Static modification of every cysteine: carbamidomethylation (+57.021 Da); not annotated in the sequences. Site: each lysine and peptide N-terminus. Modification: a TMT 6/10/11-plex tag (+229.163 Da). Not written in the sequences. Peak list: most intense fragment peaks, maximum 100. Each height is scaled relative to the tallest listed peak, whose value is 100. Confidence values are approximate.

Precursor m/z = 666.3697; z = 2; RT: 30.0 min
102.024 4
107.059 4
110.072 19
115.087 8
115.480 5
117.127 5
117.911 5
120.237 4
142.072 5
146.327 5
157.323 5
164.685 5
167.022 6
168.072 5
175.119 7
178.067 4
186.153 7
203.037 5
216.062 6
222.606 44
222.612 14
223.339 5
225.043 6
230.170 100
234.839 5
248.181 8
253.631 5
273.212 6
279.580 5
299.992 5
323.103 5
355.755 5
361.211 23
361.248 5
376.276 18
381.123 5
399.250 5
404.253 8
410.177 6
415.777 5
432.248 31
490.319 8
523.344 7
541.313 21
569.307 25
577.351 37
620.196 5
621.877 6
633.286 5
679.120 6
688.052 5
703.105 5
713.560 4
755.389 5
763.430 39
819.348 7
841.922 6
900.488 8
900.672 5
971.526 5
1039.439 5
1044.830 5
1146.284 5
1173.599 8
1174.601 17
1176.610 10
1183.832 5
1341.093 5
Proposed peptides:
1. MAHWSNK (99%)
Mods: only the fixed ones | Calculated mass: 1330.7222 Da | Intensity explained: 50% | Backbone bonds with an ion: 6 of 6 | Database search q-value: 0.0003 | Species: Mus musculus | Order not shown by the fragments: none
Identified fragments: immonium H at 110.072 | cleaved tag at 230.170 | b1 at 361.211 | y1 at 376.276 | a2 at 404.253 | b2 at 432.248 | y2 at 490.319 | a3 at 541.313 | b3 at 569.307 | y3 at 577.351 | b4 at 755.389 | y4 at 763.430 | y5 at 900.488 | y6 at 971.526

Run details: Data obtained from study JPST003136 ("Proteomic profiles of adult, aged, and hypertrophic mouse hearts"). The sample comes from Mus musculus. The sample: strain: C57BL/6J; material: heart left ventricle. Digestion of the proteins employed trypsin. Measured on Q Exactive (HCD).